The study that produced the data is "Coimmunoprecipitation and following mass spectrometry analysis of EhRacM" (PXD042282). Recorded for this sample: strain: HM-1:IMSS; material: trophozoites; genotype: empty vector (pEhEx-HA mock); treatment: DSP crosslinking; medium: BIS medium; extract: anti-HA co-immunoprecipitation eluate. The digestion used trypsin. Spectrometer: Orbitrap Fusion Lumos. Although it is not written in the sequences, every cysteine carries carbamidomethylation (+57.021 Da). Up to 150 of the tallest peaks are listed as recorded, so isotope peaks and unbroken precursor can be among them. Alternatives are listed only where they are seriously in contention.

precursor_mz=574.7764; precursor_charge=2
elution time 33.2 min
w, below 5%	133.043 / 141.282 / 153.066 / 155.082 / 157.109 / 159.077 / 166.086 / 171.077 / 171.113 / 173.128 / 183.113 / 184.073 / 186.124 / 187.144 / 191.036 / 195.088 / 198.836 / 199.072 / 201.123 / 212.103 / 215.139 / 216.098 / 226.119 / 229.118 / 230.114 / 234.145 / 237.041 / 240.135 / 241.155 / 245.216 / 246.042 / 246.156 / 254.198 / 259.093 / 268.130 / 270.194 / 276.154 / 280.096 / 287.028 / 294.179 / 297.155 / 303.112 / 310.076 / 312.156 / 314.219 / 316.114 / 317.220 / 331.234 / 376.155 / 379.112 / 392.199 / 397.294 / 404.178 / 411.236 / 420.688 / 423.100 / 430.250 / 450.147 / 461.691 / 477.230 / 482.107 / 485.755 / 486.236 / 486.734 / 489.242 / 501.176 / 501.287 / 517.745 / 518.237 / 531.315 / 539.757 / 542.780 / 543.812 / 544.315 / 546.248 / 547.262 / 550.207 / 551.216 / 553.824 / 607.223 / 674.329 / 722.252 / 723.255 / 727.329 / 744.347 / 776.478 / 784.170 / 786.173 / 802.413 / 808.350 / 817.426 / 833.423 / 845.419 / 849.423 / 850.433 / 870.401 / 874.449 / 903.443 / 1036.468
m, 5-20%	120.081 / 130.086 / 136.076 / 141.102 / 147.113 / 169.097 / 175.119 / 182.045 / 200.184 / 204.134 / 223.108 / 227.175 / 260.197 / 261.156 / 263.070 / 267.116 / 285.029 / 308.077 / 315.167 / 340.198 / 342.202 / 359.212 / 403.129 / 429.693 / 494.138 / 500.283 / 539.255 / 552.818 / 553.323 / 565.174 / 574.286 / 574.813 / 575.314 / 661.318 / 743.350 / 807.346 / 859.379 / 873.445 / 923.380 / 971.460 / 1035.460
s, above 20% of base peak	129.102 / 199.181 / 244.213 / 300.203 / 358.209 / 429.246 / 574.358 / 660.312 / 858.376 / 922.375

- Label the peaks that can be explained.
  147.113 y1, 204.134 y2, 261.156 y3, 358.209 y4, 429.246 y5, 500.283 y6, 660.312 y7, 807.346 y8, 404.178 y8^2+, 922.375 y9, 461.691 y9^2+, 1035.460 y10, 518.237 y10^2+, 227.175 b2, 342.202 b3, 489.242 b4, 129.102 y1-H2O, 130.086 y1-NH3, 186.124 y2-H2O, 340.198 y4-H2O, 743.350 y8-CH4SO, 858.376 y9-CH4SO, 429.693 y9-CH4SO^2+, 971.460 y10-CH4SO, 486.236 y10-CH4SO^2+, 199.181 a2, 542.780 prec-CH4SO^2+, 141.102 AP-CO internal, 155.082 PG internal, 169.097 AP internal, 201.123 LD-CO internal, 212.103 PGG internal, 226.119 APG internal, 229.118 LD internal, 240.135 AAP internal, 263.070 DM(+15.99) internal, 297.155 AAPG internal, 303.112 CAA internal, 376.155 LDM(+15.99) internal, 379.112 M(+15.99)CA internal, 423.100 DM(+15.99)C internal, 450.147 M(+15.99)CAA internal, 494.138 DM(+15.99)CA internal, 133.043 imm C(cam), 200.184 a2 isotope, 359.212 y4 isotope, 430.250 y5 isotope, 486.734 y10-CH4SO^2+ isotope, 501.287 y6 isotope, 661.318 y7 isotope, 744.347 y8-CH4SO isotope, 808.350 y8 isotope, 859.379 y9-CH4SO isotope, 923.380 y9 isotope, 1036.468 y10 isotope

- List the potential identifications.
  ILDM(+15.99)CAAPGGK (prob. 0.99)

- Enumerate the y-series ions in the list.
  y1, y2, y3, y4, y5, y6, y7, y8, y9 and y10.

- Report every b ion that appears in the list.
  b2, b3 and b4.